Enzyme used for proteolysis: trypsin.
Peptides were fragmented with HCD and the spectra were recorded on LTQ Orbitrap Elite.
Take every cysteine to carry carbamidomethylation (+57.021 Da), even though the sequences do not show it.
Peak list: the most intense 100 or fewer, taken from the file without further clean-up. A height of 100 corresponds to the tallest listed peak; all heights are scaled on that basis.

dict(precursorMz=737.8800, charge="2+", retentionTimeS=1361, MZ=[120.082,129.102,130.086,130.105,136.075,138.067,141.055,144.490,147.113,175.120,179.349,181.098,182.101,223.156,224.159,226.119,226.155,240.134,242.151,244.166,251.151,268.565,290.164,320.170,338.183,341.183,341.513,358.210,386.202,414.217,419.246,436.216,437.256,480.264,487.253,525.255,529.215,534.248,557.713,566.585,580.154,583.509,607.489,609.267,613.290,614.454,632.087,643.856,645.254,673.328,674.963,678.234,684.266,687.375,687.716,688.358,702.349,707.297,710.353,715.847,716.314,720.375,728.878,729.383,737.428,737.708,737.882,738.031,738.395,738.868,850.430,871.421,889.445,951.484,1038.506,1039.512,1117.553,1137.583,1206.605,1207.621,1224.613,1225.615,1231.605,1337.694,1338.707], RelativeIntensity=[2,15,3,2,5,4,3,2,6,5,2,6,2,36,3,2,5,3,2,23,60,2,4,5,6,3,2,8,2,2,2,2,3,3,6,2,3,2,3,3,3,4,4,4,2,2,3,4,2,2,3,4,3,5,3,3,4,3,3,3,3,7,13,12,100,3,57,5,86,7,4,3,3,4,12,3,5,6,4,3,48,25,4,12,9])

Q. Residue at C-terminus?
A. Lysine, symbol K.

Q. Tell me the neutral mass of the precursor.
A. Multiplying (m/z − 1.00728) by 2 gives a neutral mass of 1473.745 Da.

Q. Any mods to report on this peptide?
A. None to report.

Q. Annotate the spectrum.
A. 129.102 is y1-18, 130.086 is y1-17, 130.105 is y1-18 isotope, 136.075 is imm(Y), 147.113 is y1, 223.156 is a2, 224.159 is a2 isotope, 226.155 is y2-18, 244.166 is y2, 251.151 is b2, 320.170 is b3-18, 338.183 is b3, 341.183 is y3-17, 358.210 is y3, 419.246 is b4-18, 436.216 is b8-18(2+), 437.256 is b4, 487.253 is y4, 687.375 is y6, 728.878 is p-18(2+), 729.383 is p-18(2+) isotope, 737.882 is p(2+), 850.430 is y7, 871.421 is b8-18, 889.445 is b8, 951.484 is y8, 1038.506 is y9, 1039.512 is y9 isotope, 1117.553 is b10, 1137.583 is y10, 1206.605 is y11-18, 1224.613 is y11, 1225.615 is y11 isotope, 1231.605 is b11, 1337.694 is y12, 1338.707 is y12 isotope

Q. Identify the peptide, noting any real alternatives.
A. HLSVSTYTVENPK
Probability correct: 0.99

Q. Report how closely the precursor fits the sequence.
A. Error in ppm: -0.6 (calculated m/z 737.8805).

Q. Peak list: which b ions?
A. b2, b3, b4, b8, b10 and b11.

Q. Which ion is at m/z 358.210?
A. The annotation at m/z 358.210 is y3, which stands for the last 3 residues (NPK), charge 1+.

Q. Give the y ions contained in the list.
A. y1, y2, y3, y4, y6, y7, y8, y9, y10, y11 and y12.